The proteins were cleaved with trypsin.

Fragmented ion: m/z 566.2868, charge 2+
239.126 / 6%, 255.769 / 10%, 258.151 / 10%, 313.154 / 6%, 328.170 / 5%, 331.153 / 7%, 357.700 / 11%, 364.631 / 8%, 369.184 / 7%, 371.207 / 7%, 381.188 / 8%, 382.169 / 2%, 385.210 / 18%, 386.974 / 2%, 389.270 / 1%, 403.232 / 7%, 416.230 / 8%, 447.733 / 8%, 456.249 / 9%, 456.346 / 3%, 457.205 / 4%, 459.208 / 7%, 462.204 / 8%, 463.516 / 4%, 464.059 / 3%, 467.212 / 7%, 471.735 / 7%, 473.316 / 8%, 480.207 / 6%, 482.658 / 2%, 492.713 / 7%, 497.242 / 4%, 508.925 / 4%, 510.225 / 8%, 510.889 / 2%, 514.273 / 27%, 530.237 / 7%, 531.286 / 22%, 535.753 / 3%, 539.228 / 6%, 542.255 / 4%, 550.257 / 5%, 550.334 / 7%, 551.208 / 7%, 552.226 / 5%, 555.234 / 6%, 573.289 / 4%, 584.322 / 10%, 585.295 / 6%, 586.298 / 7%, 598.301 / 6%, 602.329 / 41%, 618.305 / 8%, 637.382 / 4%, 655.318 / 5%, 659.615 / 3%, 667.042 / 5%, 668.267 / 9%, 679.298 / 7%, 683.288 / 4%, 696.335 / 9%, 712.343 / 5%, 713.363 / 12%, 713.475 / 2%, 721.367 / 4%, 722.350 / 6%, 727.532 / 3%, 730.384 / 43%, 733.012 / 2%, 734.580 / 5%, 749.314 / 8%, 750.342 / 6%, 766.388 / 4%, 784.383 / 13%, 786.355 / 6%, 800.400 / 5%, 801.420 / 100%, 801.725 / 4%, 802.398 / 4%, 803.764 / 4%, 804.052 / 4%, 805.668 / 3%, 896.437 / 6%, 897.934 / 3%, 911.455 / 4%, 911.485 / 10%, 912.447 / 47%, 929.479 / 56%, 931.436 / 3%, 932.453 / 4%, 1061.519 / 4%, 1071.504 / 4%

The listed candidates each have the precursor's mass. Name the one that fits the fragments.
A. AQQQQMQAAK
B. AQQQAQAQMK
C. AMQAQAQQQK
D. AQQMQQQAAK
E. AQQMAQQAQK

It is C, AMQAQAQQQK.

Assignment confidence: high
Fragment ions: 403.232 y3 | 531.286 y4 | 602.329 y5 | 730.384 y6 | 801.420 y7 | 929.479 y8 | 530.237 b5 | 585.295 y5-NH3 | 713.363 y6-NH3 | 784.383 y7-NH3 | 912.447 y8-NH3